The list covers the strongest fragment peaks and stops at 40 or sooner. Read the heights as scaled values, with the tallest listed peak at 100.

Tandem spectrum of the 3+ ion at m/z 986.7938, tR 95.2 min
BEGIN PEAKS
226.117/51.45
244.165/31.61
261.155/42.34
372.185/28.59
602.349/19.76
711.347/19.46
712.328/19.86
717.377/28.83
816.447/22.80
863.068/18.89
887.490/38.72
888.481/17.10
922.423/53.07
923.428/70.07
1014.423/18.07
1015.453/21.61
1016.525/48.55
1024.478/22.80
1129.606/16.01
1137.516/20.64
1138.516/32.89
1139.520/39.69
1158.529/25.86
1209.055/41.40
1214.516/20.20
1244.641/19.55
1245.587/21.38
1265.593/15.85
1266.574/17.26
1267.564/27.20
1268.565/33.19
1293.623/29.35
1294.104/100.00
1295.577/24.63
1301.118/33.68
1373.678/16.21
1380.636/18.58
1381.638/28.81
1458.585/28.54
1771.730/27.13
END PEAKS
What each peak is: {"b3-H2O": 226.117, "y2": 244.165, "b4": 372.185, "y5": 602.349, "y6": 717.377, "y7": 816.447, "y8": 887.490, "y9": 1016.525, "y10": 1129.606, "y21-H2O²⁺": 1137.516, "y11": 1244.641, "y23²⁺": 1245.587, "y24²⁺": 1294.104, "y12": 1373.678}
Likeliest peptide: ATAQPPTETGESSQAEEN[Deamidated]IEAVDETKPK
Est. probability: 90%
Next best: none found
Theoretical neutral mass: 2957.3625 Da
Intensity explained: 38%
Cleavages seen: 11 of 27
Order taken from the database: A1-Q4, P6-E16, E24-K26, P27-K28

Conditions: Species listed for the study: Macaca mulatta and Rattus norvegicus. Experimental condition: material: dorsolateral prefrontal cortex; time: 28.6 years of age; age group: aged; extract: heat-stable fraction, total lysate (unenriched). Protein cleavage by trypsin. The spectra were recorded on Q Exactive.